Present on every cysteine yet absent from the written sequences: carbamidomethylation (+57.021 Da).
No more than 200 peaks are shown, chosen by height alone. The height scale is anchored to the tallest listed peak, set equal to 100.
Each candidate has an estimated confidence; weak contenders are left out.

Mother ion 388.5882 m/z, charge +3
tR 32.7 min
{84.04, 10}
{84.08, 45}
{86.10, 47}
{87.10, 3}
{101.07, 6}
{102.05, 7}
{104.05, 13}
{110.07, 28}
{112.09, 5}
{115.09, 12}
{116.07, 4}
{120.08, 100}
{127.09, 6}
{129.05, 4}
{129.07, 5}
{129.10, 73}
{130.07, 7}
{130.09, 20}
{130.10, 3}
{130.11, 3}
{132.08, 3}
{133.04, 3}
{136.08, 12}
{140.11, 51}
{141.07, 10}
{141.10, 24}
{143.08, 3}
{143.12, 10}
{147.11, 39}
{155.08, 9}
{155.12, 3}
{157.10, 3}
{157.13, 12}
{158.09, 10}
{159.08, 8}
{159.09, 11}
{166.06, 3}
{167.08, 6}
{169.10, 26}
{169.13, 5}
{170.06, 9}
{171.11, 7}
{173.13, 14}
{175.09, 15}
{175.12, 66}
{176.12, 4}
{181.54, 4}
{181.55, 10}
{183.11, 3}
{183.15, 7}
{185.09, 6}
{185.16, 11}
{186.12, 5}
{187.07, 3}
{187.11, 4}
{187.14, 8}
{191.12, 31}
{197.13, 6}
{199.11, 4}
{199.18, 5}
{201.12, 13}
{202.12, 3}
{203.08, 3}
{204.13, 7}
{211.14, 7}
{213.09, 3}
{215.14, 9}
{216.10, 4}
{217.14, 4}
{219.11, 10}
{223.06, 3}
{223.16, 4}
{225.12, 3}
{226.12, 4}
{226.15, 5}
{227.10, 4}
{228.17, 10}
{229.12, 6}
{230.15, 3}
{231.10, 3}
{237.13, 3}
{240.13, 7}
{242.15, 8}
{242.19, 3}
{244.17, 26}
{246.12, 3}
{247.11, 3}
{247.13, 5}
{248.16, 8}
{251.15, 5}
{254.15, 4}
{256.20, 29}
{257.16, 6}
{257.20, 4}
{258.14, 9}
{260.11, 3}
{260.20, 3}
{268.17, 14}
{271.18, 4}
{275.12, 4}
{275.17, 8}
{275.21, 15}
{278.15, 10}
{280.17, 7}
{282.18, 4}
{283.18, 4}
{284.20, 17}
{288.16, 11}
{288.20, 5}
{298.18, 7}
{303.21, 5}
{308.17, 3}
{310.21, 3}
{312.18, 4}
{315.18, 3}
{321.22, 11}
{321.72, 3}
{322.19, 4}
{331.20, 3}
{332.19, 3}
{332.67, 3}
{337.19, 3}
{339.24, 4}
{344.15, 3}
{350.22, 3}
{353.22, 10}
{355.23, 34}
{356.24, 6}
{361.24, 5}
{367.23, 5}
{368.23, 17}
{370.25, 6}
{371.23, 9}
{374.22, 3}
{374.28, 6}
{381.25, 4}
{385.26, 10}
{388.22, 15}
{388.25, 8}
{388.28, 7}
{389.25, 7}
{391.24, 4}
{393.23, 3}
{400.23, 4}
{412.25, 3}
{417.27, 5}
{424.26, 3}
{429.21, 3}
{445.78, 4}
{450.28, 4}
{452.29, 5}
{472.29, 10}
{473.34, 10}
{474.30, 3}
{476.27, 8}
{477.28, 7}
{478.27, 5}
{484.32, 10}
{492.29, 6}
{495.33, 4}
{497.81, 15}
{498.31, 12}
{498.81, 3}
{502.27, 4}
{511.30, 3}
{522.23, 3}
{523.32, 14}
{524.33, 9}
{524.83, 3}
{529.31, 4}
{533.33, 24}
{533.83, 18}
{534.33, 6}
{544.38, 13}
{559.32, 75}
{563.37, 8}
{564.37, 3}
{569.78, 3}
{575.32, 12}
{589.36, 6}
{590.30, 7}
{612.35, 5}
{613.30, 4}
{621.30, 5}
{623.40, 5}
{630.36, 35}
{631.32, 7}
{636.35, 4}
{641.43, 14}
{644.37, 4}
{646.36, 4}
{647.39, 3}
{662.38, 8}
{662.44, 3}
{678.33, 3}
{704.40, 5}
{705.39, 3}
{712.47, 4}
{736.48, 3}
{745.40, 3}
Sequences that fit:
1. K(prop)VAPAPAVVKK, probability 0.85
Molecular formula: C55H98N14O13 | Theoretical neutral mass: 1162.7438 Da | Intensity explained: 20% | Bonds covered: 9 of 10 | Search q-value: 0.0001 | Residues the ladder does not order: K1-V2
Labelled peaks: y1+ = 147.11, y2+ = 275.21, y3+ = 374.28, y4+ = 473.34, y5+ = 544.38, y6+ = 641.43, y6++ = 321.22, y7+ = 712.47, b2+ = 284.20, b3+ = 355.23, b4+ = 452.29, b5+ = 523.32, y1-H2O+ = 129.10, y1-NH3+ = 130.09, y2-H2O+ = 257.20, a1+ = 157.13, a2+ = 256.20, a5+ = 495.33, imm(K-NH3) = 84.08, y6++ isotope = 321.72, b3+ isotope = 356.24, b5+ isotope = 524.33

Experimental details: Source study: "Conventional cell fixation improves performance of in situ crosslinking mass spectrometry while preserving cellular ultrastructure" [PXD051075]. The study's record names Escherichia coli and Homo sapiens. Sample conditions: strain: A549; material: cells; treatment: 4% formaldehyde fixation; dose: 1 mM labeling reagent; time: 30 min labeling; medium: Ham's F-12K with 10% FBS. The protease here was trypsin. Measured on Orbitrap Eclipse (HCD).